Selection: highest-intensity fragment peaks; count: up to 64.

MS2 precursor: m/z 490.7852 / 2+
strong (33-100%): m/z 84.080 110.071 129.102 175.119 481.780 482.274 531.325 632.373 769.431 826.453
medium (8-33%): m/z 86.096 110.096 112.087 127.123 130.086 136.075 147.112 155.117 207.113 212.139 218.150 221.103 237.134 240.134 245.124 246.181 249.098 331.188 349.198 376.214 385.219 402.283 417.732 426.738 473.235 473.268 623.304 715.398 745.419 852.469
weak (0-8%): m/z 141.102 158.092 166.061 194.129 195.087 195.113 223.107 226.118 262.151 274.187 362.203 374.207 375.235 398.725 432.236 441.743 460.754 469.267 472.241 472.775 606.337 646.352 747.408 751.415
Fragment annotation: 175.12: y1+, 262.15: y2+, 375.24: y3+, 531.33: y5+, 632.37: y6+, 769.43: y7+, 385.22: y7++, 826.45: y8+, 155.12: b1+, 212.14: b2+, 349.20: b3+, 606.34: b6+, 158.09: y1-NH3+, 245.12: y2-NH3+, 751.42: y7-H2O+, 376.21: y7-H2O++, 194.13: b2-H2O+, 195.11: b2-NH3+, 331.19: b3-H2O+, 432.24: b4-H2O+, 127.12: a1+, 481.78: p-H2O++, 482.27: p-NH3++, 195.09: int GH, 84.08: Imm-K-NH3, 86.10: Imm-L/I, 110.07: Imm-H, 112.09: Imm-R-NH3
Proposed sequence: [+26.0157]-KGHTGVISR
Assignment confidence: good, 85%
Lower-ranked matches: none found
Monoisotopic mass: 979.5563 Da; Share of listed intensity explained: 59%; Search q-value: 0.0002; Protein match: Succinate--CoA ligase [ADP-forming] subunit alpha (sucD, A0A0H5B3L8); Residues: 145-153; Measured neutral mass: 979.556 Da; Residues whose order the peaks leave open: G5-V6

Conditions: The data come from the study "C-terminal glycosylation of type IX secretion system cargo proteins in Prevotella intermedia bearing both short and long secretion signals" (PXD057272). The biological source of the sample is Prevotella intermedia ATCC 25611 = DSM 20706. The digest was prepared with trypsin. Acquired on Orbitrap Fusion Lumos.